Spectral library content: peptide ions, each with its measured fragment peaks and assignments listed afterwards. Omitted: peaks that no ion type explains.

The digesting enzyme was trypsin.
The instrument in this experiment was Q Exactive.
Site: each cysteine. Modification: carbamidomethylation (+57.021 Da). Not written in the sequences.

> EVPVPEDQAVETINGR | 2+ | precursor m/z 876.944
169.134 100 internal VP-CO
197.128 43 internal VP
199.108 14 internal PE-CO
201.123 33 a(2)+
227.103 18 internal PE
229.118 23 b(2)+
232.141 7 y(2)+
308.160 15 b(3)-H2O+
326.171 25 b(3)+
342.129 20 internal PED
541.226 8 internal PEDQA
560.315 8 y(5)+
689.358 15 y(6)+
788.426 15 y(7)+
859.463 9 y(8)+
987.524 6 y(9)+
1102.546 15 y(10)+
1328.645 80 y(12)+
1524.768 5 y(14)+
Conf.: confident